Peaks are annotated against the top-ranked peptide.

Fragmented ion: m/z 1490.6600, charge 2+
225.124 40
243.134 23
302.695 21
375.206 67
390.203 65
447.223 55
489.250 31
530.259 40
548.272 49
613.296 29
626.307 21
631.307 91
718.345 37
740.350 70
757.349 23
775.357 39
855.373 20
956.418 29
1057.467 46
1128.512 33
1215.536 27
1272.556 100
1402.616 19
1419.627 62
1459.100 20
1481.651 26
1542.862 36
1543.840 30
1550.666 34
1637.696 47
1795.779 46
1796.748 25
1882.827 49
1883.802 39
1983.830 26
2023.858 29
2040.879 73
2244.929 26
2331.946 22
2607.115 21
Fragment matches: y3+ = 375.206; y4+ = 489.250; y5+ = 626.307; y6+ = 740.350; y7+ = 855.373; y8+ = 956.418; y9+ = 1057.467; y10+ = 1128.512; y11+ = 1215.536; y12+ = 1272.556; y13+ = 1419.627; y14+ = 1550.666; y15+ = 1637.696; y17+ = 1795.779; y18+ = 1882.827; y19+ = 1983.830; y20+ = 2040.879; y22+ = 2244.929; b2+ = 243.134; b3+ = 390.203; b4+ = 447.223; b5+ = 548.272; y13-NH3+ = 1402.616; y20-NH3+ = 2023.858; b2-H2O+ = 225.124; b5-H2O+ = 530.259; b6-H2O+ = 631.307; b7-H2O+ = 718.345; b8-H2O+ = 775.357; precursor-H2O++ = 1481.651
Top candidate: [+42.0106]-SLFGTTSGFGTSGTSMFGSATTDNHNPMK
Assignment confidence: firm
Modified residues: acetylation on the N-terminus
Formula: C126H190N34O46S2
Calculated mass: 2979.3015 Da
Share of listed intensity explained: 83%
Protein: mRNA export factor RAE1 (RAE1, P78406)
Position in protein: 2-30
Species: Homo sapiens
Precursor neutral mass: 2979.305 Da
Order not shown by the fragments: S1-L2, T6-S7, G8-F9, G13-T14, P27-K29

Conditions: The sample originates from Homo sapiens. Recorded for this sample: strain: OVISE; material: cultured cells; genotype: ARID1A mutant with tet-inducible wild-type ARID1A; treatment: vehicle (DMSO); time: 96 h; medium: RPMI 1640 with 10% fetal calf serum. The protease used was trypsin. The experiment used HCD for fragmentation.